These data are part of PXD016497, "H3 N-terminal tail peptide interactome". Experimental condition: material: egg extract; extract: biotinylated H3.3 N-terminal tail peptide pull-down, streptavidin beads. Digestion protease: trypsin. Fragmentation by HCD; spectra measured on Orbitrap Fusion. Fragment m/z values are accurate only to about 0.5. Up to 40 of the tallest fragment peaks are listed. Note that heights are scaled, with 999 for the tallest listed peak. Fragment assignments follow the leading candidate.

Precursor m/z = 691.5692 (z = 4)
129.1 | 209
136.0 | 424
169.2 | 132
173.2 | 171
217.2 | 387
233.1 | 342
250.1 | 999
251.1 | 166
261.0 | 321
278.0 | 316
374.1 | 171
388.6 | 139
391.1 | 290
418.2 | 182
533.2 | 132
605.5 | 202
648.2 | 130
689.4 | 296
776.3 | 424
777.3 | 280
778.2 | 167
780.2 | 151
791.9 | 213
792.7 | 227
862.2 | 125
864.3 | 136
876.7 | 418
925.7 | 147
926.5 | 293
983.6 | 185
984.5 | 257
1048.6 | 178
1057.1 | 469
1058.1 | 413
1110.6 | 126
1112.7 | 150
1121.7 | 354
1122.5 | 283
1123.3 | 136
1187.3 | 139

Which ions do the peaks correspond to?
mz,ion
418.2,y3 +DRK
533.2,y4 +D
689.4,y6 +GV
776.3,y7 +S
388.6,y7^2+
876.7,y15^2+
983.6,y17^2+ +DV
1057.1,y18^2+ +F
1121.7,y19^2+ +E
1187.3,y20^2+ +M
791.9,y20^3+
278.0,b2 +NY
391.1,b3 +I
129.1,y1-H2O
261.0,b2-NH3
374.1,b3-NH3
250.1,a2
136.0,immonium Y

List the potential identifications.
NYIMEFDVGREFEEDLSGVDDRK - near certain, 99%

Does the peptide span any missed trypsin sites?
Cleavage did not occur after R10 and R22; the total is 2.

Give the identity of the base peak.
What appears at m/z 250.1 is a2, namely the first 2 residues (NY), charge 1+, minus CO.